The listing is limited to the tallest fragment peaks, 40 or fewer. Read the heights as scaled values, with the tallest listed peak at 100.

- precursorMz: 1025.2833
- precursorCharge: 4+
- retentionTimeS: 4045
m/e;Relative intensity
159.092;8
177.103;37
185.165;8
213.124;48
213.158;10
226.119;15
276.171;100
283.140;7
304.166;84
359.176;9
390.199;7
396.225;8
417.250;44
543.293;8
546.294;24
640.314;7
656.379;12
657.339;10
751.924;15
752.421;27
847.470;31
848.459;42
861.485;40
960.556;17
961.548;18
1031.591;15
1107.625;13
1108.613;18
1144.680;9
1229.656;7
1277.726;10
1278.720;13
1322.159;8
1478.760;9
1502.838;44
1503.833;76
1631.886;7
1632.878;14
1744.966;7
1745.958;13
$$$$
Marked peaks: no assignments
Candidate sequences: none found
Observed mass: 4097.104 Da

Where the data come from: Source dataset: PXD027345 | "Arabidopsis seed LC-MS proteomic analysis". Species sampled: Arabidopsis thaliana. The sample: strain: Columbia-0; material: germinating seeds; genotype: wild type; extract: total protein, chloroform/methanol precipitation, tryptic digest. Digestion enzyme: trypsin. Recorded with HCD fragmentation (instrument: Q Exactive HF).